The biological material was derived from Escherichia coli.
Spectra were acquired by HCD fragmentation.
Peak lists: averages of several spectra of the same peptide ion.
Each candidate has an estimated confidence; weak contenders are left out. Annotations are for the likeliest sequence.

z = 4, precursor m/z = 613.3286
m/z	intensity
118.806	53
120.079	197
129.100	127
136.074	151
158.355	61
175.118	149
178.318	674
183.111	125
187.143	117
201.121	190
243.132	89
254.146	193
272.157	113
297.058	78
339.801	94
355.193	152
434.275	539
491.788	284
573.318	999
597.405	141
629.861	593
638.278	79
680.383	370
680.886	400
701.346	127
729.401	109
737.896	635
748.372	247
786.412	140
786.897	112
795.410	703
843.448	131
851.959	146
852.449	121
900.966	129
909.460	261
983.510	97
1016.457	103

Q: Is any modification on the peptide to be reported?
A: No.

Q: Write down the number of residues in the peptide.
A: 21 residues in total.

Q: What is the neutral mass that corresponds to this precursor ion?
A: The m/z less the proton mass (1.00728), all multiplied by 4, is 2449.285 Da.

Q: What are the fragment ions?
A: 573.318 [y9²⁺] | 795.410 [y13²⁺] | 737.896 [y12²⁺] | 629.861 [y10²⁺] | 434.275 [y7²⁺] | 680.886 [y11²⁺+i] | 680.383 [y11²⁺] | 491.788 [y8²⁺] | 909.460 [y15²⁺] | 748.372 [b7] | 120.079 [Imm-F] | 254.146 [b3-H2O] | 201.121 [b2] | 136.074 [Imm-Y] | 175.118 [y1] | 851.959 [y14²⁺] | 597.405 [y5] | 786.412 [y13-H2O²⁺] | 843.448 [b8-H2O] | 183.111 [b2-H2O] | 852.449 [y14²⁺+i] | 272.157 [b3] | 786.897 [y13-NH3²⁺]

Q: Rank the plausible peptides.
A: ISALTFDLDDTLYDNRPVILR
ID confidence: near certain